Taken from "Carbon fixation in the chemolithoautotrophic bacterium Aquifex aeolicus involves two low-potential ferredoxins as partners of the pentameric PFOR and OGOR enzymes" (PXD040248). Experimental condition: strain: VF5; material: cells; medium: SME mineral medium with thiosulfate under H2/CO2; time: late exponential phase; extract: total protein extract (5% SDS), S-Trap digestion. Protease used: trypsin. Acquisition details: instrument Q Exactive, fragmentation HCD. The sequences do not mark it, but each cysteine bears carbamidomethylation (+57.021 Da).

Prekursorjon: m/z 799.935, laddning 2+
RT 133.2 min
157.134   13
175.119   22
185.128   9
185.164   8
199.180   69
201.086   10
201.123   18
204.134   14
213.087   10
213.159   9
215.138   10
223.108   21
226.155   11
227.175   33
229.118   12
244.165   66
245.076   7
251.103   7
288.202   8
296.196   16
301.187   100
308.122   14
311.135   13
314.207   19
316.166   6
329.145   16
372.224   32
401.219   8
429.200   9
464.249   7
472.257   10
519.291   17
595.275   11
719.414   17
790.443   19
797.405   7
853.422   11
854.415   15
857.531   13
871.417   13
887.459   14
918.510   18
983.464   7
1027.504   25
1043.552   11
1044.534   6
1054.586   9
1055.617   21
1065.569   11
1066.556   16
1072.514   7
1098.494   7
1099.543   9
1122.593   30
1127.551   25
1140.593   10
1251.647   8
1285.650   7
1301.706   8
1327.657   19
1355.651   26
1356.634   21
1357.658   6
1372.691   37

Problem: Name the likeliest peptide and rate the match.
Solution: IISYGFQASLFAPGK
Match confidence: 99%
Other contenders: -

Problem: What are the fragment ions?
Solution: y(2)+ (204.134); y(3)+ (301.187); y(4)+ (372.224); y(5)+ (519.291); y(7)+ (719.414); y(8)+ (790.443); y(9)+ (918.510); y(10)+ (1065.569); y(11)+ (1122.593); y(12)+ (1285.650); y(13)+ (1372.691); b(2)+ (227.175); b(3)+ (314.207); y(13)-NH3+ (1355.651); b(3)-H2O+ (296.196); a(2)+ (199.180); internal IS (201.123); internal SY-CO (223.108); internal SY (251.103); internal SYG (308.122); internal FAP (316.166)
Apparently also in the isolation window: EAQMIGVYLFEDGK, 2+, precursor 800.39. Ions: b(2)+ (201.086); b(3)+ (329.145); y(5)+ (595.275); y(7)+ (871.417); y(9)+ (1027.504); y(10)+ (1140.593)